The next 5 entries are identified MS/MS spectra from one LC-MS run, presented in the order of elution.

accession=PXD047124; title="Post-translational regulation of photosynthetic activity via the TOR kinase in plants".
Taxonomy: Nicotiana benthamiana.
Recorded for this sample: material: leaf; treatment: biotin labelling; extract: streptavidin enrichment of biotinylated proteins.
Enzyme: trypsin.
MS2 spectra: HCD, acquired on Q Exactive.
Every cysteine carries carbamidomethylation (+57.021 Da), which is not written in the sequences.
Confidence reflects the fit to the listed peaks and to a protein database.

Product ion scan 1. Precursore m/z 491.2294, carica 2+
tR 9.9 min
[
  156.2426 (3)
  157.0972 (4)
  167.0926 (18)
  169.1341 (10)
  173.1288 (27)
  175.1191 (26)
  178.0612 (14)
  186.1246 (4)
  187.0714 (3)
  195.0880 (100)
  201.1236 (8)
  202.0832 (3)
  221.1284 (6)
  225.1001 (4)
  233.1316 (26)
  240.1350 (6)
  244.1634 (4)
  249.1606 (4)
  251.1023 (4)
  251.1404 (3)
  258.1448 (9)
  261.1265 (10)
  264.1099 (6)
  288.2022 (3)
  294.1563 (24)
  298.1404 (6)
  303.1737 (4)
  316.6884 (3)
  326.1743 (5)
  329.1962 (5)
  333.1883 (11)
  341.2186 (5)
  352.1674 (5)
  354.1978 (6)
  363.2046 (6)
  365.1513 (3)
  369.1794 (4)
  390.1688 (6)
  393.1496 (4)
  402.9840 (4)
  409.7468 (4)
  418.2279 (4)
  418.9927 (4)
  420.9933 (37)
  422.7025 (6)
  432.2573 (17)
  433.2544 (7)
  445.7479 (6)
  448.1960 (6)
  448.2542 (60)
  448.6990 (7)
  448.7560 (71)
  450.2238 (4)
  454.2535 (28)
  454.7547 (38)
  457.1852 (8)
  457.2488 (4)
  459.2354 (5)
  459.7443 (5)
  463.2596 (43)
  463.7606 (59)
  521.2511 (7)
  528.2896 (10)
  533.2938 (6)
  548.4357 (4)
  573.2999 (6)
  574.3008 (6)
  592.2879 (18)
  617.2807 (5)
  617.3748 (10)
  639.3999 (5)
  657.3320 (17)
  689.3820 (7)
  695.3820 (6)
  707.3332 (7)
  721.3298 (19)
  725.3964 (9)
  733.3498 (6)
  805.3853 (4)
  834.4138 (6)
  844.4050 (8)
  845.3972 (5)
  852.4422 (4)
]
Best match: M(+15.99)LEAAM(+15.99)QR
Posterior probability: 90%
Annotation:
| m/z | ion |
|---|---|
| 175.1191 | y1 |
| 233.1316 | a2 |
| 261.1265 | b2 |
| 303.1737 | y2 |
| 352.1674 | y6-H2O^2 |
| 390.1688 | b3 |
| 457.2488 | y4-CH4SO |
| 521.2511 | y4 |
| 528.2896 | y5-CH4SO |
| 592.2879 | y5 |
| 657.3320 | y6-CH4SO |
| 721.3298 | y6 |
| 834.4138 | y7 |

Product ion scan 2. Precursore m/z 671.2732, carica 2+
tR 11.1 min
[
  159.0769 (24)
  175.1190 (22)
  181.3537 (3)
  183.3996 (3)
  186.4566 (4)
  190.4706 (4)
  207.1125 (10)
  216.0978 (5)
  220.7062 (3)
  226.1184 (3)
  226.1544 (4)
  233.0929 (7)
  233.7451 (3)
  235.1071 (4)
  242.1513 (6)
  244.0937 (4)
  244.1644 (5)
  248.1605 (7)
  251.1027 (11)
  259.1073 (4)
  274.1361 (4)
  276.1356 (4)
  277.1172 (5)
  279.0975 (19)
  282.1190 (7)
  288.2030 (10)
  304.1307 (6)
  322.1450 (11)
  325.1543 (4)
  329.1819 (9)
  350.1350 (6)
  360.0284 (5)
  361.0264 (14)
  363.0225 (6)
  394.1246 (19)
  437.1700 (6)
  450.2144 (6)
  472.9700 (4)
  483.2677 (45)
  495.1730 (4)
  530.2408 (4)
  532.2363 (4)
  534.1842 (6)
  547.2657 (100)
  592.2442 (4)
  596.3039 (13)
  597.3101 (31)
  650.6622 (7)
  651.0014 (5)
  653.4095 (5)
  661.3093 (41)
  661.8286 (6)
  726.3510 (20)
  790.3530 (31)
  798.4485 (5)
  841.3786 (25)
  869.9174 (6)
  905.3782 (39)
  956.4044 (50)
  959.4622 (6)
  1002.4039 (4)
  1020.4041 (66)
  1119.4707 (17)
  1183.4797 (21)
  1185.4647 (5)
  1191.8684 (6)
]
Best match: SAYDDENPQM(+15.99)R
Posterior probability: 99%
Annotation:
| m/z | ion |
|---|---|
| 159.0769 | b2 |
| 175.1190 | y1 |
| 207.1125 | AY-CO internal |
| 216.0978 | EN-CO internal |
| 226.1184 | PQ internal |
| 235.1071 | AY internal |
| 244.0937 | EN internal |
| 251.1027 | YD-CO internal |
| 279.0975 | YD internal |
| 304.1307 | b3-H2O |
| 322.1450 | b3 |
| 350.1350 | AYD internal |
| 394.1246 | YDD internal |
| 437.1700 | b4 |
| 450.2144 | y3 |
| 483.2677 | y4-CH4SO |
| 530.2408 | y4-NH3 |
| 534.1842 | b5-H2O |
| 547.2657 | y4 |
| 592.2442 | y9^2 |
| 597.3101 | y5-CH4SO |
| 661.3093 | y5 |
| 726.3510 | y6-CH4SO |
| 790.3530 | y6 |
| 841.3786 | y7-CH4SO |
| 905.3782 | y7 |
| 956.4044 | y8-CH4SO |
| 1002.4039 | y8-H2O |
| 1020.4041 | b9 |
| 1119.4707 | y9-CH4SO |
| 1183.4797 | y9 |

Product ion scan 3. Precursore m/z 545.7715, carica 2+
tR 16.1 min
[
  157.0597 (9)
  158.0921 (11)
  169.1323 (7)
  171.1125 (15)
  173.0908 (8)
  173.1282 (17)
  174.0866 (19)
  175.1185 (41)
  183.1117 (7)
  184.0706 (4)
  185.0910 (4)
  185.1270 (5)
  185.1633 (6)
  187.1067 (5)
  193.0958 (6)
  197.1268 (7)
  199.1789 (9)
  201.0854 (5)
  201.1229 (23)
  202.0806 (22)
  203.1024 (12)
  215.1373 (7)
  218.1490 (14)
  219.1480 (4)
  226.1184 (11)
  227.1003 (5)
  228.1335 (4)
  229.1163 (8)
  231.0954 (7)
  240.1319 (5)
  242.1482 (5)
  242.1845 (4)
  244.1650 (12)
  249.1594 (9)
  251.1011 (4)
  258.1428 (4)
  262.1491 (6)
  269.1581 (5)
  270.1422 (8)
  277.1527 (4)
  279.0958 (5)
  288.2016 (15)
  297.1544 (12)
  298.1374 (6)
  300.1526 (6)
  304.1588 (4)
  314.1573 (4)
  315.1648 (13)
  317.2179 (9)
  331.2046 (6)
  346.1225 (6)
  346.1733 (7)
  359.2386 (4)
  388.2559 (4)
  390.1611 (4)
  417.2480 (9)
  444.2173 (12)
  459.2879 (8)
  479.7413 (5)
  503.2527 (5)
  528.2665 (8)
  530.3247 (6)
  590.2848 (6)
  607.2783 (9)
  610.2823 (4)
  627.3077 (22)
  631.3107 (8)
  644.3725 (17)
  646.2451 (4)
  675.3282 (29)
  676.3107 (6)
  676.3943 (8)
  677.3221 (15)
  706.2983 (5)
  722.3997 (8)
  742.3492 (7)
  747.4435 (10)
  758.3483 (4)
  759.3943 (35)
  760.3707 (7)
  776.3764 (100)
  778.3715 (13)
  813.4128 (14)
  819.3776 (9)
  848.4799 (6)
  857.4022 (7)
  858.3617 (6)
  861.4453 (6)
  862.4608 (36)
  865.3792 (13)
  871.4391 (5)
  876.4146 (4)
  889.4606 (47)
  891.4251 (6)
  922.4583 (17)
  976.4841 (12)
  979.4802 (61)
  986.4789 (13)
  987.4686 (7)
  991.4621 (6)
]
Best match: NSLTEEELR
Posterior probability: 99%
From protein: UDP-galactose transporter 2-like (LOC104230384, A0A1U7WNG0)
Annotation:
| m/z | ion |
|---|---|
| 158.0921 | y1-NH3 |
| 174.0866 | a2 |
| 175.1185 | y1 |
| 184.0706 | b2-H2O |
| 202.0806 | b2 |
| 288.2016 | y2 |
| 297.1544 | b3-H2O |
| 298.1374 | b3-NH3 |
| 315.1648 | b3 |
| 417.2480 | y3 |
| 479.7413 | y8-H2O^2 |
| 675.3282 | y5 |
| 776.3764 | y6 |
| 889.4606 | y7 |
| 976.4841 | y8 |

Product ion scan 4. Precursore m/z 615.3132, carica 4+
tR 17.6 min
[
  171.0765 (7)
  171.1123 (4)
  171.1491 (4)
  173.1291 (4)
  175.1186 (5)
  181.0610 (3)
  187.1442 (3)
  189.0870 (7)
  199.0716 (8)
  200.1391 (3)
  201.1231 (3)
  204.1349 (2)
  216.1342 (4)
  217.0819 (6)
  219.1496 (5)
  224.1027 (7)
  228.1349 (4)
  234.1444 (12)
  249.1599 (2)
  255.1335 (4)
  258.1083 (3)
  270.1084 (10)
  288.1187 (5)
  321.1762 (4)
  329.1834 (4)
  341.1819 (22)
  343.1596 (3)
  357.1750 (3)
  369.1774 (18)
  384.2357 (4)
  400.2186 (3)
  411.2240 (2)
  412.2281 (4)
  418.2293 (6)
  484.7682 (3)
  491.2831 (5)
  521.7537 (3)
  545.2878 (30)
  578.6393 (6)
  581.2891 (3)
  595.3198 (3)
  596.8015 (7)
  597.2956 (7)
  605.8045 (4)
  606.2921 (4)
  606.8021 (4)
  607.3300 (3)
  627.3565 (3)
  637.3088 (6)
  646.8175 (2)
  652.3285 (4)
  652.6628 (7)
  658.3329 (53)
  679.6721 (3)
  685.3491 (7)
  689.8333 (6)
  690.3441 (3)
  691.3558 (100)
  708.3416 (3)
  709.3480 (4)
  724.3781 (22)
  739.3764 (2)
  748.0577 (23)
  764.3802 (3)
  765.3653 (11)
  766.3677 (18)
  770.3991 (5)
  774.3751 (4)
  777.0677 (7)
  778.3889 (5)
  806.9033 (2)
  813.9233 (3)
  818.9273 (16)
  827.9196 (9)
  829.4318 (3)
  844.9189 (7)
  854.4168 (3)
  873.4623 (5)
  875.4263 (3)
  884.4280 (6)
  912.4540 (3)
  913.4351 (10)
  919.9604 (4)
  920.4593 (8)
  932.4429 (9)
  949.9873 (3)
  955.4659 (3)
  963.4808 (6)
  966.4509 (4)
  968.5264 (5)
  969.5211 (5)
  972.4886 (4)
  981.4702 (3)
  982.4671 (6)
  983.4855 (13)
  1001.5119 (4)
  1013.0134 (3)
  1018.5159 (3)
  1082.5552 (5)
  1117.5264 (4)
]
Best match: ESAVVQRPNVSSDAPRPSYPSSK
Posterior probability: 99%
From protein: Protein SGT1 homolog (SGT1, Q5EEY5)
Annotation:
| m/z | ion |
|---|---|
| 171.1123 | AV internal |
| 189.0870 | a2 |
| 199.0716 | b2-H2O |
| 200.1391 | VQ-CO internal |
| 216.1342 | y2-H2O |
| 217.0819 | b2 |
| 228.1349 | VQ internal |
| 234.1444 | y2 |
| 270.1084 | b3-H2O |
| 288.1187 | b3 |
| 321.1762 | y3 |
| 369.1774 | b4-H2O |
| 384.2357 | VQR internal |
| 400.2186 | y4-H2O |
| 418.2293 | y4 |
| 545.2878 | y10^2 |
| 581.2891 | y5 |
| 637.3088 | y12-H2O^2 |
| 658.3329 | y18^3 |
| 689.8333 | y13^2 |
| 691.3558 | y19^3 |
| 724.3781 | y20^3 |
| 748.0577 | y21^3 |
| 777.0677 | y22^3 |
| 844.9189 | y16^2 |
| 1001.5119 | y9-NH3 |

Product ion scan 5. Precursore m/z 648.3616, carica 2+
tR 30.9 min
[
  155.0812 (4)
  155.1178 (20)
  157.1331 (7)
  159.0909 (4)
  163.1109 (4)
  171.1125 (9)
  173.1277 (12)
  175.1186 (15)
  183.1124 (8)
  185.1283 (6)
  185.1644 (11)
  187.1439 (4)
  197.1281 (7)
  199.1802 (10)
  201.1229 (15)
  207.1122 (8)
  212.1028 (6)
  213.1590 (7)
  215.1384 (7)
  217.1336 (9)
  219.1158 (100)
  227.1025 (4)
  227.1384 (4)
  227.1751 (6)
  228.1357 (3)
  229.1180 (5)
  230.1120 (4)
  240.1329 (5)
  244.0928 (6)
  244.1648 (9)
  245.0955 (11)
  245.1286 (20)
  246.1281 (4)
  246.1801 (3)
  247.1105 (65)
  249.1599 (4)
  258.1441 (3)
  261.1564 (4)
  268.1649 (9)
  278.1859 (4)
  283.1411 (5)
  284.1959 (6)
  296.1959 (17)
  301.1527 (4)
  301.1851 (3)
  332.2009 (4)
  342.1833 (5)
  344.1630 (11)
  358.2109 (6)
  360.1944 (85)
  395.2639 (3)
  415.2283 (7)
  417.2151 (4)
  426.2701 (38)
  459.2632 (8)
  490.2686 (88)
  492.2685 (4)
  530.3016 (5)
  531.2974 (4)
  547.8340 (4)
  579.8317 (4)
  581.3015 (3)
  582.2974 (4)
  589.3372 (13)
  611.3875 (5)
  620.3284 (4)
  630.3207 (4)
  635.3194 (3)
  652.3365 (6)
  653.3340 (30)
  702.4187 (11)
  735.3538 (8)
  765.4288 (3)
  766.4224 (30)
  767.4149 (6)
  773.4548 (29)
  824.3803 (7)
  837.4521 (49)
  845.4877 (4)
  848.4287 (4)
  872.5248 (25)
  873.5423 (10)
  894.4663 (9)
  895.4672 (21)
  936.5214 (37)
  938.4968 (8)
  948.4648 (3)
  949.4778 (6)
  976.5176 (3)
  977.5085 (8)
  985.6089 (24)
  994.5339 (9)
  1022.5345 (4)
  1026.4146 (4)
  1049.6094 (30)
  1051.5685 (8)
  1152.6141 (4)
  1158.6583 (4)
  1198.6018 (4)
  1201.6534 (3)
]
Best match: M(+15.99)VLVALYPM(+15.99)VK
Posterior probability: 99%
Annotation:
| m/z | ion |
|---|---|
| 157.1331 | AL-CO internal |
| 171.1125 | VA internal |
| 183.1124 | b2-CH4SO |
| 185.1283 | AL internal |
| 185.1644 | VL-CO internal |
| 213.1590 | VL internal |
| 219.1158 | a2 |
| 245.0955 | PM(+15.99) internal |
| 246.1801 | y2 |
| 247.1105 | b2 |
| 284.1959 | LVA internal |
| 296.1959 | b3-CH4SO |
| 332.2009 | a3 |
| 342.1833 | b3-H2O |
| 344.1630 | PM(+15.99)V internal |
| 360.1944 | b3 |
| 395.2639 | b4-CH4SO |
| 426.2701 | y4-CH4SO |
| 459.2632 | b4 |
| 490.2686 | y4 |
| 530.3016 | b5 |
| 589.3372 | y5-CH4SO |
| 653.3340 | y5 |
| 702.4187 | y6-CH4SO |
| 766.4224 | y6 |
| 773.4548 | y7-CH4SO |
| 837.4521 | y7 |
| 872.5248 | y8-CH4SO |
| 936.5214 | y8 |
| 985.6089 | y9-CH4SO |
| 1049.6094 | y9 |